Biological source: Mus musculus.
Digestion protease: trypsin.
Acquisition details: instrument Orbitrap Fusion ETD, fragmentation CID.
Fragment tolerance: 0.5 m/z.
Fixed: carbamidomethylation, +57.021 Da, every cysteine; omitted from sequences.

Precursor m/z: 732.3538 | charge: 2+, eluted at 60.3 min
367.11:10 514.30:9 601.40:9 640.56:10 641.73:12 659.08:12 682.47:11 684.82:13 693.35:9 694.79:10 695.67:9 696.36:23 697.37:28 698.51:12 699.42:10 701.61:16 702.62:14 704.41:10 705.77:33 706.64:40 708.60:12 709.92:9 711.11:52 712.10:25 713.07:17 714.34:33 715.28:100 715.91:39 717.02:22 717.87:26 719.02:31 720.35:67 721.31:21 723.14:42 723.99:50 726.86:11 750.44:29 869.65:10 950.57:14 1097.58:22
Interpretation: [Carbamyl]-GHEFSIPFVEMK
Assignment confidence: 70%
Fragment matches:
367.11 10 b3
514.30 9 b4
601.40 9 b5
640.56 10 none
641.73 12 none
659.08 12 none
682.47 11 y11²⁺
684.82 13 none
693.35 9 none
694.79 10 none
695.67 9 none
696.36 23 b6-H2O
697.37 28 none
698.51 12 none
699.42 10 none
701.61 16 none
702.62 14 none
704.41 10 none
705.77 33 none
706.64 40 none
708.60 12 none
709.92 9 none
711.11 52 none
712.10 25 none
713.07 17 none
714.34 33 b6
715.28 100 none
715.91 39 none
717.02 22 none
717.87 26 none
719.02 31 none
720.35 67 none
721.31 21 none
723.14 42 p-H2O²⁺
723.99 50 none
726.86 11 none
750.44 29 y6
869.65 10 none
950.57 14 y8
1097.58 22 y9